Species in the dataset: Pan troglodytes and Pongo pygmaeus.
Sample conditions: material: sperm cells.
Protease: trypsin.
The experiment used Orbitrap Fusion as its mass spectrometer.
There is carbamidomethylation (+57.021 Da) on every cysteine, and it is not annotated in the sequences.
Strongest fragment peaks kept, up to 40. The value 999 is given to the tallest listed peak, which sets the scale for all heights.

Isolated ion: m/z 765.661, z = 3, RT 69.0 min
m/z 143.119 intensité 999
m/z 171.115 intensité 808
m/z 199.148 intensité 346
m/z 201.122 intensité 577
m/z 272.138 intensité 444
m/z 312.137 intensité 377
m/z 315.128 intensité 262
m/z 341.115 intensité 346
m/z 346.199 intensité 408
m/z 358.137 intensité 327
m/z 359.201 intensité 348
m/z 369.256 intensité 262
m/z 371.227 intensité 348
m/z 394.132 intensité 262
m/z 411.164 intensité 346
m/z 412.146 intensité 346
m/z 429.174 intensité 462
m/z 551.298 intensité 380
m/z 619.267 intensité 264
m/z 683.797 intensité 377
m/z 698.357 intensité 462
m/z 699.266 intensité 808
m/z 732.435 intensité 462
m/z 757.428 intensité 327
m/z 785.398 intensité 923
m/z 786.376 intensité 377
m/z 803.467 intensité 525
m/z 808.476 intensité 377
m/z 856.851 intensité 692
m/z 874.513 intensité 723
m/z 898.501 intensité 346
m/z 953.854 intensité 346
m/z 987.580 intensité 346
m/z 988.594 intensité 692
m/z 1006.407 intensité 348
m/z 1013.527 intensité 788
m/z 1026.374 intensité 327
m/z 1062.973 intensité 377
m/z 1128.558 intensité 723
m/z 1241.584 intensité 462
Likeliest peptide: AVISPDGECSIDDLSFYVNR with a calcium ion in place of two protons (+37.947 Da); the site is not settled (0.40); else something else (0.60)
Neutral mass: 2293.961 Da
Interpreted peaks: 143.12 a2; 171.12 b2; 272.14 y2-NH3; 371.23 b4; 551.30 y4; 683.80 y11^2+; 698.36 y5; 785.40 y6; 856.85 y14^2+; 1006.41 y17^2+